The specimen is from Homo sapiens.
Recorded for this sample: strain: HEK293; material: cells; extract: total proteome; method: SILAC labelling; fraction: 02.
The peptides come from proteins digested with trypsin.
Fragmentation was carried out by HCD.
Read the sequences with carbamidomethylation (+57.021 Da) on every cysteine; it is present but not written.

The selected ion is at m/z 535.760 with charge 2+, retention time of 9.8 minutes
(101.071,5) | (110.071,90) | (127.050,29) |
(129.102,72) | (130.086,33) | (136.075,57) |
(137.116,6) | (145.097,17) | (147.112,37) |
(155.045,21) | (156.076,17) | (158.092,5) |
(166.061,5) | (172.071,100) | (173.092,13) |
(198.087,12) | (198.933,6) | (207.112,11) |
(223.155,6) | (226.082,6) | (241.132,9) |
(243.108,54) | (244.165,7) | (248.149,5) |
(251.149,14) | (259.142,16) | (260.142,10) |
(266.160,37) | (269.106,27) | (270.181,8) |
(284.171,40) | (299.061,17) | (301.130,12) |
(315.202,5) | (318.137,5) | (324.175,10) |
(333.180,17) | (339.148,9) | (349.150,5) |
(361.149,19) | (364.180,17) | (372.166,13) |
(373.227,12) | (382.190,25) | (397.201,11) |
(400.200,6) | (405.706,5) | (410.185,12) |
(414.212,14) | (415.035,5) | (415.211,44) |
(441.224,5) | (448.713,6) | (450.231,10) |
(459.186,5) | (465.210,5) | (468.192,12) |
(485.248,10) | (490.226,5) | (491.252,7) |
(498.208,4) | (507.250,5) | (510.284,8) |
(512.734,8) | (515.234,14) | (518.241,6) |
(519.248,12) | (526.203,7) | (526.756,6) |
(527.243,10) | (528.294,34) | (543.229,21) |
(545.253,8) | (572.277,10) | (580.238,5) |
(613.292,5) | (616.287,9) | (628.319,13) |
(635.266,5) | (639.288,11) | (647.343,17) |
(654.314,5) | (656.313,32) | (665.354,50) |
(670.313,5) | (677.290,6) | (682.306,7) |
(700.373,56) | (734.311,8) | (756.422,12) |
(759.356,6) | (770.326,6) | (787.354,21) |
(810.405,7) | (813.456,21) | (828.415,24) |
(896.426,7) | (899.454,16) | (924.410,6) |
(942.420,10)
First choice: GNAYHLMHK
P(correct): 99%
Mods: none
Elemental formula: C47H71N15O12S
Calculated mass: 1069.5127 Da
Bond coverage: 8 of 8
From protein: Deubiquitinase DESI2 (DESI2, Q9BSY9)
Observed mass: 1069.505 Da
Residues whose order the peaks leave open: none
Marked peaks: 172.071 (b_2) | 110.071 (imm. H) | 129.102 (y_1-H2O) | 136.075 (imm. Y) | 243.108 (b_3) | 665.354 (y_5) | 415.211 (y_3) | 284.171 (y_2) | 147.112 (y_1) | 266.160 (y_2-H2O) | 528.294 (y_4) | 130.086 (y_1-NH3) | 656.313 (b_6) | 269.106 (int(MH)) | 382.190 (int(HLM)) | 828.415 (y_6) | 155.045 (b_2-NH3) | 543.229 (b_5) | 787.354 (b_7) | 333.180 (y_5 2+) | 899.454 (y_7) | 414.212 (int(YHL)) | 515.234 (a_5) | 251.149 (int(HL)) | 628.319 (a_6) | 372.166 (int(AYH)) | 301.130 (int(YH)) | 519.248 (int(HLMH)) | 397.201 (y_3-H2O) | 639.288 (b_6-NH3) | 485.248 (int(AYHL)) | 450.231 (y_7 2+) | 510.284 (y_4-H2O) | 545.253 (int(YHLM)) | 526.203 (b_5-NH3) | 770.326 (b_7-NH3) | 226.082 (b_3-NH3) | 526.756 (precursor-H2O 2+) | 759.356 (a_7) | 924.410 (b_8) | 223.155 (int(HL-CO)) | 507.250 (y_8 2+) | 349.150 (int(NAY))